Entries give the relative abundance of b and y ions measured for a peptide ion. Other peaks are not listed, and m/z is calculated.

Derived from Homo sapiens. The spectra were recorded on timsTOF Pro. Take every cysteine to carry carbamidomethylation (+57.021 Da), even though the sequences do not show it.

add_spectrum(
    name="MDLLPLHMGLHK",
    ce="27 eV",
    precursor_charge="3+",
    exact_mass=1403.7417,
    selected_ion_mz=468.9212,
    peakList=[(247.075, 9360, "b2"), (284.172, 5518, "y2"), (360.159, 3440, "b3"), (361.692, 4641, "y6 2+"), (418.234, 5679, "y7 2+"), (454.277, 3921, "y4"), (466.760, 3760, "y8 2+"), (476.243, 3840, "b8 2+"), (523.302, 7520, "y9 2+"), (585.318, 10000, "y5"), (637.358, 6001, "y11 2+"), (683.380, 2881, "b6"), (722.377, 5439, "y6"), (820.439, 3120, "b7"), (835.461, 1040, "y7"), (932.513, 6479, "y8"), (1008.501, 2800, "b9"), (1045.598, 880, "y9")]
)

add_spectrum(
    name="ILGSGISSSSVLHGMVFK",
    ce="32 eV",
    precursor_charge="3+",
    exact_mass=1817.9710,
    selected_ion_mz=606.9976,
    peakList=[(227.175, 1245, "b2"), (284.197, 1890, "b3"), (294.181, 3872, "y2"), (371.229, 1890, "b4"), (393.250, 3594, "y3"), (416.231, 2720, "y7 2+"), (428.250, 2581, "b5"), (509.281, 2258, "y9 2+"), (524.290, 1705, "y4"), (552.797, 1521, "y10 2+"), (581.312, 5991, "y5"), (596.313, 1981, "y11 2+"), (639.829, 7651, "y12 2+"), (648.351, 3457, "b14 2+"), (696.371, 2028, "y13 2+"), (715.398, 3042, "b8"), (718.370, 10000, "y6"), (724.882, 3733, "y14 2+"), (768.398, 968, "y15 2+"), (796.909, 2581, "y16 2+"), (831.455, 2534, "y7"), (836.940, 3962, "b17 2+"), (853.451, 461, "y17 2+"), (930.523, 1797, "y8"), (988.531, 1521, "b11"), (1017.555, 4148, "y9"), (1104.587, 507, "y10"), (1191.619, 2028, "y11"), (1278.651, 2720, "y12"), (1391.735, 1060, "y13")]
)

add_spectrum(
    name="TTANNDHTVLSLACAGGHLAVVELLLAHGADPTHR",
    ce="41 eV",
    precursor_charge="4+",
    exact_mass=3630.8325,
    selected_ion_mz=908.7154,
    peakList=[(377.186, 5000, "y7 2+"), (445.715, 7500, "y8 2+"), (481.234, 7935, "y9 2+"), (502.226, 2500, "b5"), (510.278, 8369, "y4"), (534.259, 10000, "b10 2+"), (537.776, 4783, "y10 2+"), (577.775, 1196, "b11 2+"), (594.318, 4565, "y11 2+"), (617.253, 2500, "b6"), (625.305, 2610, "y5"), (634.318, 5869, "b12 2+"), (650.860, 4348, "y12 2+"), (669.836, 4783, "b13 2+"), (696.342, 2174, "y6"), (715.381, 5220, "y13 2+"), (753.364, 9893, "y7"), (754.311, 8042, "b7"), (764.915, 2500, "y14 2+"), (814.449, 2391, "y15 2+"), (842.391, 1087, "b17 2+"), (849.968, 1087, "y16 2+"), (855.359, 1196, "b8"), (890.423, 4673, "y8"), (906.510, 5869, "y17 2+"), (910.921, 1087, "b18 2+"), (954.428, 4348, "b9"), (961.460, 2935, "y9"), (967.463, 4348, "b19 2+"), (975.039, 5762, "y18 2+"), (1002.981, 7500, "b20 2+"), (1003.550, 1196, "y19 2+"), (1032.061, 4565, "y20 2+"), (1052.516, 9893, "b21 2+"), (1067.512, 2610, "b10"), (1067.579, 1087, "y21 2+"), (1074.544, 2935, "y10"), (1102.050, 3914, "b22 2+"), (1154.544, 2717, "b11"), (1166.571, 2827, "b23 2+"), (1223.113, 4890, "b24 2+"), (1239.655, 4673, "y24 2+"), (1267.628, 5869, "b12"), (1279.655, 3804, "b25 2+"), (1338.665, 6304, "b13"), (1371.716, 6304, "b27 2+"), (1389.248, 6523, "y27 2+"), (1429.755, 2717, "y13"), (1683.776, 5000, "b17")]
)

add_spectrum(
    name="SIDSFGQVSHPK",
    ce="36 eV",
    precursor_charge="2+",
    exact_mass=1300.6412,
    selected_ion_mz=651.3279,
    peakList=[(244.166, 3682, "y2"), (316.150, 8682, "b3"), (381.224, 5000, "y3"), (403.182, 4792, "b4"), (468.257, 4653, "y4"), (550.251, 2084, "b5"), (567.325, 6597, "y5"), (607.272, 903, "b6"), (695.383, 5000, "y6"), (752.405, 10000, "y7"), (834.399, 5000, "b8"), (899.473, 8887, "y8"), (986.505, 3125, "y9"), (1058.490, 764, "b10"), (1101.532, 4861, "y10")]
)

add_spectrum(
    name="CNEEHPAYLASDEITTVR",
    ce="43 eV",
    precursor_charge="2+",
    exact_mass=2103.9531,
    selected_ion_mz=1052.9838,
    peakList=[(533.166, 6191, "b4"), (670.225, 10000, "b5"), (718.409, 4602, "y6"), (991.505, 3174, "y9"), (1104.589, 3809, "y10"), (1435.743, 6191, "y13")]
)

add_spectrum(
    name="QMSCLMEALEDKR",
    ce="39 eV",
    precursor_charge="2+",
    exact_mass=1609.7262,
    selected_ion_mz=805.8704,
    peakList=[(303.214, 10000, "y2"), (418.241, 4363, "y3"), (547.283, 9092, "y4"), (660.367, 5454, "y5"), (731.405, 2181, "y6"), (860.447, 9092, "y7"), (991.488, 4182, "y8"), (1104.572, 9819, "y9"), (1351.634, 2000, "y11"), (1436.622, 5273, "b12")]
)

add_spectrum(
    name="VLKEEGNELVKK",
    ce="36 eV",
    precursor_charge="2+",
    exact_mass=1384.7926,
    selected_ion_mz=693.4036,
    peakList=[(275.208, 4348, "y2"), (341.255, 4565, "b3"), (374.276, 8477, "y3"), (470.297, 4783, "b4"), (487.360, 2174, "y4"), (599.340, 9131, "b5"), (787.467, 7173, "y7"), (899.447, 2174, "b8"), (916.510, 7607, "y8"), (1012.531, 5000, "b9"), (1045.552, 10000, "y9")]
)

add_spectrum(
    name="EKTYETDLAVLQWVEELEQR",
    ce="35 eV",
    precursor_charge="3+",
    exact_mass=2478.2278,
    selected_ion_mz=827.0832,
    peakList=[(303.178, 4302, "y2"), (432.220, 9678, "y3"), (490.732, 6987, "b8 2+"), (522.256, 3655, "b4"), (526.251, 10000, "b9 2+"), (544.772, 6021, "y8 2+"), (545.304, 2151, "y4"), (575.785, 5161, "b10 2+"), (608.801, 3225, "y9 2+"), (632.327, 3872, "b11 2+"), (674.347, 1075, "y5"), (696.356, 3440, "b12 2+"), (714.878, 4517, "y11 2+"), (789.396, 4517, "b13 2+"), (803.389, 4731, "y6"), (867.373, 1290, "b7"), (902.458, 2258, "y7"), (903.451, 2688, "b15 2+"), (979.497, 3872, "y16 2+"), (980.457, 1183, "b8"), (1051.494, 2366, "b9"), (1088.537, 6772, "y8"), (1089.036, 3765, "b18 2+"), (1150.563, 2151, "b10"), (1216.596, 1075, "y9"), (1391.705, 5376, "b12")]
)